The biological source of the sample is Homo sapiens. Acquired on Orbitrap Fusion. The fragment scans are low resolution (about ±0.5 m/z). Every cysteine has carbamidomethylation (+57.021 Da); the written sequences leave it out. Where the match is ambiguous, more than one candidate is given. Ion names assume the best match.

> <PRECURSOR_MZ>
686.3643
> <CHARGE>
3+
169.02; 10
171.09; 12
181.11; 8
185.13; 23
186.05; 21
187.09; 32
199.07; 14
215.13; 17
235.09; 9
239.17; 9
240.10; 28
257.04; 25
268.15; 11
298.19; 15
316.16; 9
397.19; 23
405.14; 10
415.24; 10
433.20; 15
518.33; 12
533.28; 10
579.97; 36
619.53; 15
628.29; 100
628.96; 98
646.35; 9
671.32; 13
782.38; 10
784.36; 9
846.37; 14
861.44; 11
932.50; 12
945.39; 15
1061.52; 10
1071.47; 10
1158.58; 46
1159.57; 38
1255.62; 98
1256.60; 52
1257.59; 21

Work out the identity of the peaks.
- 169.02: b2-NH3
- 185.13: y1
- 199.07: y3^2+
- 239.17: b3-H2O
- 240.10: b3-NH3
- 257.04: b3
- 397.19: y3
- 533.28: y4
- 579.97: y10^2+
- 619.53: y11-H2O^2+
- 628.29: y11^2+
- 646.35: y5
- 671.32: b7-H2O
- 784.36: b8-H2O
- 861.44: y7
- 932.50: y8
- 1061.52: y9
- 1158.58: y10
- 1159.57: y10 isotope
- 1255.62: y11
- 1256.60: y11 isotope

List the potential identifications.
QGAPTSFLPPEASQLK[+8.0142]PDR[+10.0083]
Certainty: very high

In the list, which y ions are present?
y1, y3, y4, y5, y7, y8, y9, y10 and y11.

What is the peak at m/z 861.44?
m/z 861.44 = y7; the last 7 residues (SQLKPDR), charge 1+.

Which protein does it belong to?
Heterogeneous nuclear ribonucleoprotein U-like protein 1 (HNRNPUL1, Q9BUJ2), residues 147 to 165.